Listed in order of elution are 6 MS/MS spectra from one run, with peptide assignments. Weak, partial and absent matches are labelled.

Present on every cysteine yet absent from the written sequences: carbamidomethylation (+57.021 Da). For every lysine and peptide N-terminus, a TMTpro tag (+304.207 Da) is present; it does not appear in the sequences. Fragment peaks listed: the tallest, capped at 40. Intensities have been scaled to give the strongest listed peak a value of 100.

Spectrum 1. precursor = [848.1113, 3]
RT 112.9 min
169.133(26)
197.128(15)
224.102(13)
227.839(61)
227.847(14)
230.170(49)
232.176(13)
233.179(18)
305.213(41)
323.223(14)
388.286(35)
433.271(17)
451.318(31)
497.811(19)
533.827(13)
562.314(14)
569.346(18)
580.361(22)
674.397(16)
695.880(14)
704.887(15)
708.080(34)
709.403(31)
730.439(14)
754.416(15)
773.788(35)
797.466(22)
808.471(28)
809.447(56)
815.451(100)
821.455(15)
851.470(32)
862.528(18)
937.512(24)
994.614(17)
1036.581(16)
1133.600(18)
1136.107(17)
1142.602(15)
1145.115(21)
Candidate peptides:
#1 KQSNASS(ph)DVEVEEK: low, 55%
#2 KQSNAS(ph)SDVEVEEK: low, 45%
The fragments leave the site open.
Species: Homo sapiens
Interpreted peaks (first sequence): intact tag at 305.213, y1 at 451.318, b4²⁺ at 533.827, b5²⁺ at 569.346, y2 at 580.361, b8-H3PO4²⁺ at 704.887, y3 at 709.403, b9-H3PO4²⁺ at 754.416, y4 at 808.471, parent-H3PO4³⁺ at 815.451, y5 at 937.512, y6 at 1036.581, y7-H2O at 1133.600

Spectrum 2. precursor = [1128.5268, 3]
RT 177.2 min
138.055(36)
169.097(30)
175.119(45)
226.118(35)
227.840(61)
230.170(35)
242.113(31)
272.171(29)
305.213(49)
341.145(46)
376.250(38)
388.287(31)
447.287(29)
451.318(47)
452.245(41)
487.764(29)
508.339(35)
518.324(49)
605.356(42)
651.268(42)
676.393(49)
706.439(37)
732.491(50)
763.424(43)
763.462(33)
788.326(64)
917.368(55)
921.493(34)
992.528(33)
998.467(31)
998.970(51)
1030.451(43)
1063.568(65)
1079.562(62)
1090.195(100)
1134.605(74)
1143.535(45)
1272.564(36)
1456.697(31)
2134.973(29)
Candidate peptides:
#1 AAASASASAAASS(ph)PAGGGAEALELLEHCGVCR: high, 90%
#2 AAASASASAAAS(ph)SPAGGGAEALELLEHCGVCR: very low, 5%
The fragments leave the site open.
Modified residues: phosphorylation on S13
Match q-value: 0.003
Species: Homo sapiens
Cleavage: one end was not made by the enzyme
Interpreted peaks (first sequence): int PA at 169.097, y1 at 175.119, int PAG at 226.118, intact tag at 305.213, b1 at 376.250, b2 at 447.287, b3 at 518.324, b4 at 605.356, y5 at 651.268, b5 at 676.393, b6 at 763.424, y6 at 788.326, y7 at 917.368, b8 at 921.493, b9 at 992.528, y19²⁺ at 998.467, y19²⁺ 13C at 998.970, y8 at 1030.451, b10 at 1063.568, b11 at 1134.605, y9 at 1143.535, y12 at 1456.697

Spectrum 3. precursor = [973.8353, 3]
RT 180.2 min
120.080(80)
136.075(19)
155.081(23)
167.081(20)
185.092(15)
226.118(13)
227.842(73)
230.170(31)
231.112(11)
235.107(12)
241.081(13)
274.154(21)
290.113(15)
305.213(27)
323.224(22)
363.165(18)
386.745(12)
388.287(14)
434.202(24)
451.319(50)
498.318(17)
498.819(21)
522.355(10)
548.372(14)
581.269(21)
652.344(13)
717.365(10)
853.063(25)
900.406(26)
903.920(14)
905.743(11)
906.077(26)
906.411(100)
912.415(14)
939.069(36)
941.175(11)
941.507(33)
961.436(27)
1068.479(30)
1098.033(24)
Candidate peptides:
#1 GVLEGDDVLFYDES(ph)PPPRPK as its M+1 isotope: very low, 20%
#2 GVLEGDDVLFY(ph)DESPPPRPK as its M+1 isotope: very low, 15%
#3 LT(ph)LTPGNTLEVRESGLYRCQAR as its M+1 isotope: very low, 5%
Interpreted peaks (first sequence): imm F at 120.080, imm Y at 136.075, intact tag at 305.213, y1 at 451.319, y6²⁺ at 498.318, y6²⁺ 13C at 498.819, y2 at 548.372

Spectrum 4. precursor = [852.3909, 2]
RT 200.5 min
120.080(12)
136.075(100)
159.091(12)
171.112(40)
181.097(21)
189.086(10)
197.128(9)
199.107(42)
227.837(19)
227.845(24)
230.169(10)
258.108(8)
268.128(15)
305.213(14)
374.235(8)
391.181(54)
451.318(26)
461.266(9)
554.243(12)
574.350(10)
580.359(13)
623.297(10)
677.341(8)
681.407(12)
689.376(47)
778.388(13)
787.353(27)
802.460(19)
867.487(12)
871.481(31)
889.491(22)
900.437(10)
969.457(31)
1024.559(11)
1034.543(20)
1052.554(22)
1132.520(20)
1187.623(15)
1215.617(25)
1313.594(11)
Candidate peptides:
#1 S(ph)SLDLSYYPTSS: moderate, 65%
#2 SS(ph)LDLSYYPTSS: very low, 35%
The fragments leave the site open.
Species: Homo sapiens
Interpreted peaks (first sequence): imm Y at 136.075, int PT-CO at 171.112, int PT-H2O at 181.097, int TS at 189.086, int PT at 199.107, intact tag at 305.213, y4 at 391.181, b2-H3PO4 at 461.266, y5 at 554.243, b3-H3PO4 at 574.350, b4-H3PO4 at 689.376, b4 at 787.353, b5-H3PO4 at 802.460, b6-H3PO4 at 889.491, b5 at 900.437, b6-H2O at 969.457, b7-H3PO4 at 1052.554, b7-H2O at 1132.520, b8-H3PO4 at 1215.617, b8 at 1313.594

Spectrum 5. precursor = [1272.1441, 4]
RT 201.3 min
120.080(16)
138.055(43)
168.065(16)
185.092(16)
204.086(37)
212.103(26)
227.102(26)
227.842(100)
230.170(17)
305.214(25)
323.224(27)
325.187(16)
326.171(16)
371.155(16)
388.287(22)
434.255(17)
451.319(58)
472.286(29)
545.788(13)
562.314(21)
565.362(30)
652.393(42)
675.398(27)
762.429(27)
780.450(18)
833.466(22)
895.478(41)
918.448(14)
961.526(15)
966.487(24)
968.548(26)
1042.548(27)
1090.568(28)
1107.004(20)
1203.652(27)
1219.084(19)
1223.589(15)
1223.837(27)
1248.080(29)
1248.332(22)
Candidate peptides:
#1 EQLSAQELM(ox)ESGLQIQKS(ph)PEPEVLSTQEDLFDQSNK as its M+1 isotope: low, 55%
#2 EQLSAQELM(ox)ES(ph)GLQIQKSPEPEVLSTQEDLFDQSNK as its M+1 isotope: very low, 15%
#3 EQLSAQELM(ox)ESGLQIQKSPEPEVLS(ph)TQEDLFDQSNK as its M+1 isotope: very low, 15%
#4 EQLSAQELM(ox)ESGLQIQKSPEPEVLST(ph)QEDLFDQSNK as its M+1 isotope: very low, 5%
The fragments leave the site open.
Species: Homo sapiens
Interpreted peaks (first sequence): imm F at 120.080, intact tag at 305.214, int PEV at 326.171, b1 at 434.255, y1 at 451.319, b2 at 562.314, y2 at 565.362, y3 at 652.393, b3 at 675.398, b4 at 762.429, y4 at 780.450, b5 at 833.466, y5 at 895.478, b6 at 961.526, y6 at 1042.548, b7 at 1090.568, b8 at 1203.652

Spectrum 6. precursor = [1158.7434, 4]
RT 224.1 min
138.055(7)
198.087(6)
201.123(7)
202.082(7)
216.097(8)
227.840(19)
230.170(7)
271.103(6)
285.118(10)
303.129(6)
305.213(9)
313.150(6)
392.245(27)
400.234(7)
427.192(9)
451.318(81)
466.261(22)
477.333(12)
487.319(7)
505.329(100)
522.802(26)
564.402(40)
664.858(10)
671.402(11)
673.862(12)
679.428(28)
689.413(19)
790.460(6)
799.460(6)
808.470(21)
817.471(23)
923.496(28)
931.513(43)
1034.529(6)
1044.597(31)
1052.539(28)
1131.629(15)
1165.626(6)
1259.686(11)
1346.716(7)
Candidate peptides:
#1 SLPSQNLSQSLS(ph)NS(ph)FNSSYM(ox)SSDNES(ph)DIEDEDLK: very low, 10%
#2 SLPSQNLSQSLS(ph)NSFNS(ph)SYM(ox)SSDNES(ph)DIEDEDLK: very low, 5%
#3 SLPSQNLSQSLS(ph)NS(ph)FNS(ph)SYM(ox)SSDNESDIEDEDLK: very low, 5%
#4 SLPSQNLSQSLSNS(ph)FNS(ph)SYM(ox)SSDNES(ph)DIEDEDLK: very low, 5%
The fragments leave the site open.
Interpreted peaks (first sequence): int SQ-H2O at 198.087, int LS at 201.123, int NS at 202.082, int SQ at 216.097, int SQS-H2O at 285.118, int SQS at 303.129, intact tag at 305.213, int PSQ at 313.150, b1 at 392.245, int PSQN at 427.192, y1 at 451.318, a2 at 477.333, b2-H2O at 487.319, b2 at 505.329, y2 at 564.402, b4-H2O at 671.402, y3 at 679.428, b4 at 689.413, y4-H2O at 790.460, b5-H2O at 799.460, y4 at 808.470, b5 at 817.471, y5 at 923.496, b6 at 931.513, y6-H2O at 1034.529, b7 at 1044.597, y6 at 1052.539, b8 at 1131.629, y7 at 1165.626, b9 at 1259.686, b10 at 1346.716

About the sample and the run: Organism of origin: Homo sapiens. Cell pellets lysed in guanidine HCl, reduced, alkylated, LysC/trypsin digested, TMTpro 18-plex labelled and pooled; TiO2 phosphopeptide enrichment with flow-through kept; high-pH reversed-phase fractionation; Orbitrap LC-MS/MS with HCD MS2. Conditions of this sample: method: TMTpro 18-plex, Orbitrap HCD MS2. For digestion, trypsin was used. How were the ions fragmented? By HCD.